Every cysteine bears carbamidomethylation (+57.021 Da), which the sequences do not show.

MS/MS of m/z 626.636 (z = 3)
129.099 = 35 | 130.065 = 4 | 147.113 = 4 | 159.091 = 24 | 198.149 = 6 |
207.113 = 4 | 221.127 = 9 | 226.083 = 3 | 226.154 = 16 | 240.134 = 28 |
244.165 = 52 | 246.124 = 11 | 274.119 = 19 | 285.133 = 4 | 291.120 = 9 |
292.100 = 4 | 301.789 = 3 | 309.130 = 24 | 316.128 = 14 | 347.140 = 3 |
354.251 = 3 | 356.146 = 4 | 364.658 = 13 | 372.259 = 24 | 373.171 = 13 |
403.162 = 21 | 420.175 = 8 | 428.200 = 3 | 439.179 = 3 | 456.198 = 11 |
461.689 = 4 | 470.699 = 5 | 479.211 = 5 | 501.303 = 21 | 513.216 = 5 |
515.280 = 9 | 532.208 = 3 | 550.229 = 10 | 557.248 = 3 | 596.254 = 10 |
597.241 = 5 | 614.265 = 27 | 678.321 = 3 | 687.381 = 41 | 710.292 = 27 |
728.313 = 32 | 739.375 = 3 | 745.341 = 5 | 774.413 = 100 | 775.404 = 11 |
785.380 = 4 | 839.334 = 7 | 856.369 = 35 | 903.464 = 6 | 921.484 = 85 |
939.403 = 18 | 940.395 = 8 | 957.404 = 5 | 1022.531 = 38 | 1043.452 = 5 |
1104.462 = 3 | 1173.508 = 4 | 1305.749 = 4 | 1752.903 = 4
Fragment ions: y1 at 147.113, imm W at 159.091, y2-H2O at 226.154, y2 at 244.165, internal SW-CO at 246.124, internal SW at 274.119, internal HF at 285.133, b3-H2O at 291.120, b3-NH3 at 292.100, b3 at 309.130, internal WE at 316.128, y3-H2O at 354.251, b7-NH3^2 at 356.146, b7^2 at 364.658, y3 at 372.259, internal SWE at 403.162, b8-NH3^2 at 420.175, a4 at 428.200, b4 at 456.198, b9-NH3^2 at 470.699, b9^2 at 479.211, y4 at 501.303, b5 at 513.216, internal FSWE at 550.229, b11^2 at 596.254, b6-NH3 at 597.241, b6 at 614.265, y5 at 687.381, b7-H2O at 710.292, b7 at 728.313, y6 at 774.413, y13^2 at 785.380, b8-NH3 at 839.334, b8 at 856.369, y7-H2O at 903.464, y7 at 921.484, b9-H2O at 939.403, b9-NH3 at 940.395, b9 at 957.404, y8 at 1022.531, b11-H2O at 1173.508
Interpretation: NGHFGTNQTFSWEKPK (99%)
Chemical formula: C85H120N24O25
Explained intensity: 82%
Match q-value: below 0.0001
Protein's organism: Sordaria macrospora
Measured neutral mass: 1876.886 Da
Residues whose order the peaks leave open: N1-H3

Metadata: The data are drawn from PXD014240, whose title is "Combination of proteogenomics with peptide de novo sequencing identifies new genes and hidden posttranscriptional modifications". The sample material stems from Sordaria macrospora. Experimental condition: strain: R19027 (wild type); genotype: wild type; genome: PRJNA391581; material: mycelium; time: 7 days; medium: BMM liquid medium; method: trypsin digestion, pH 8. Digestion protease: trypsin.